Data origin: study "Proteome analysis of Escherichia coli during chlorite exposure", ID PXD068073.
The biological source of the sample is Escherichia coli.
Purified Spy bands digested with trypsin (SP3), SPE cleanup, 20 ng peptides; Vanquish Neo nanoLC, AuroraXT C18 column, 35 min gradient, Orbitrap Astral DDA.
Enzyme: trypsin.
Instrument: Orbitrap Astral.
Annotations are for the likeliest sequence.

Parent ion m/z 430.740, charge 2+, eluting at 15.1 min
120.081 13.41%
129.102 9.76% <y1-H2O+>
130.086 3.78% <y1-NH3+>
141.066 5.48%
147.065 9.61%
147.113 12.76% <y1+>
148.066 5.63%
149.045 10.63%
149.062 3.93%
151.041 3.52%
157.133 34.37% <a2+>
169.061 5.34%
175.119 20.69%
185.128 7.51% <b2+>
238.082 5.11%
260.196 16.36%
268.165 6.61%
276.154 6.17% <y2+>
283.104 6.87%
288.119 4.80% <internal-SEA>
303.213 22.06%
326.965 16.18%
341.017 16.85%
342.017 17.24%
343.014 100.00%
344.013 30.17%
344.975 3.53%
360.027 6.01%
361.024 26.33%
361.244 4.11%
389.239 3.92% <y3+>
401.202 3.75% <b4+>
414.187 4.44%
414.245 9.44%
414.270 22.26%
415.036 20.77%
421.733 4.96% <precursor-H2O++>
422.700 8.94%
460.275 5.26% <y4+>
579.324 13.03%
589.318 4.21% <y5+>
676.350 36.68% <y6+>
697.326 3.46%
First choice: ALSEALEK
Confidence: 99%
PTMs: none | Molecular formula: C37H65N9O14 | Matched intensity: 24% | Bond coverage: 6 of 7 | From protein: Ribonuclease P protein component (rnpA, Q8XB43) | Position in protein: 100-107 | Order not fixed by the main ion series: A1-L2